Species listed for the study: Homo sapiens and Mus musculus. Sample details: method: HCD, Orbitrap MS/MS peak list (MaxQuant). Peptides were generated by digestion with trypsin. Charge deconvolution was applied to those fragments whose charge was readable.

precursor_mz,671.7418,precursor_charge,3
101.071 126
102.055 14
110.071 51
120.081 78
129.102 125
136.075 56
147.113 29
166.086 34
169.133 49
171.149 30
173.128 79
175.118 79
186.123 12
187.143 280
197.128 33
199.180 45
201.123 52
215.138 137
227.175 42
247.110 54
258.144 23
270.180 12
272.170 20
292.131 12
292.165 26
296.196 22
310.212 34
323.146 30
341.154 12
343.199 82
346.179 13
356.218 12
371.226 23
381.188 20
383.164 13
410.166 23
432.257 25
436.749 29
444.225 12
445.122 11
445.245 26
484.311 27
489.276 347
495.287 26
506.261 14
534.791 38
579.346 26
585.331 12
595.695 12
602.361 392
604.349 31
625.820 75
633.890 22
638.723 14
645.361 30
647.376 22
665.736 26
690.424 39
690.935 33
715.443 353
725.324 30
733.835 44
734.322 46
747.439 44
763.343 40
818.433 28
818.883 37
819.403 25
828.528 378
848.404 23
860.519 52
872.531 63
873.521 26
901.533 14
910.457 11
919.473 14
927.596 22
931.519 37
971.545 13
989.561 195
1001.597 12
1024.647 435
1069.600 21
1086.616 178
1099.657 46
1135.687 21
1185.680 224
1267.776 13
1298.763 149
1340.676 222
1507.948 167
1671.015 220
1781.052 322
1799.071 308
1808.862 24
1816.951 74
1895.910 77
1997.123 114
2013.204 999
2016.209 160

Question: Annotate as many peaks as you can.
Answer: 175.118 y1, 432.257 y3, 489.276 y4, 602.361 y5, 715.443 y6, 828.528 y7, 927.596 y8, 1024.647 y9, 633.890 y11^2, 1507.948 y13, 1671.015 y14, 1799.071 y15, 215.138 b2, 343.199 b3, 506.261 b4, 747.439 b6, 860.519 b7, 989.561 b8, 495.287 b8^2, 1086.616 b9, 1185.680 b10, 1298.763 b11, 585.331 y5-NH3, 1135.687 y10-H2O, 1781.052 y15-H2O, 197.128 b2-H2O, 971.545 b8-H2O, 187.143 a2, 665.736 precursor-H2O^3, 2013.204 precursor, 186.123 int. GK, 199.180 int. LL-CO, 227.175 int. LL, 258.144 int. KE, 292.131 int. QY, 292.165 int. YK, 310.212 int. PVL, 356.218 int. LLE, 484.311 int. KLLE, 101.071 Imm-Q, 102.055 Imm-E, 136.075 Imm-Y

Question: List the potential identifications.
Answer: {"TLQYKLLEPVLLLGKER": "99%"}

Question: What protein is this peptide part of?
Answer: Small ribosomal subunit protein uS9 (RPS16, P62249, Homo sapiens), residues 46 to 62; it is shared, with other genes numbering 1.

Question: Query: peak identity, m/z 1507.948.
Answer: For m/z 1507.948, the assignment is y13: the last 13 residues (KLLEPVLLLGKER), charge 1+.